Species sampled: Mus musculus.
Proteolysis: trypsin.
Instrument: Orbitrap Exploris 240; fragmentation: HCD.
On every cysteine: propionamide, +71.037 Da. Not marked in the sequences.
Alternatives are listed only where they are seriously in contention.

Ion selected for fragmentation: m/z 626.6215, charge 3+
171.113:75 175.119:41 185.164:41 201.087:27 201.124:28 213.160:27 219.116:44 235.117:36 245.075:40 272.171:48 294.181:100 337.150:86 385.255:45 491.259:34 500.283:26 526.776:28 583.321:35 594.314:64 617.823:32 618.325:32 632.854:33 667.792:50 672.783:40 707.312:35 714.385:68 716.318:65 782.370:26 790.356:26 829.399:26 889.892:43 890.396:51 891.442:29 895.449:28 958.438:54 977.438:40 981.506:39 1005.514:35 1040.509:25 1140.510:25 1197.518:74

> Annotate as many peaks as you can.
175.119 (y1 +R), 272.171 (y2 +P), 385.255 (y3 +I), 500.283 (y4 +D), 890.396 (y7 +SCE), 977.438 (y8 +S), 1197.518 (y10 +GY), 667.792 (y11²⁺ +H), 716.318 (y12²⁺ +P), 889.892 (y15²⁺ +AEF), 171.113 (b2 +VA), 707.312 (y12-H2O²⁺)

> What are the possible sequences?
VAEFPHGYSSCEDIPR (confident)

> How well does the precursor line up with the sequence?
The theoretical m/z is 626.6211, which gives an error of +0.7 ppm.

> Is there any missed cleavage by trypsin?
Zero.

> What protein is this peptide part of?
Peroxidasin homolog (Pxdn, Q3UQ28), residues 1288 to 1303.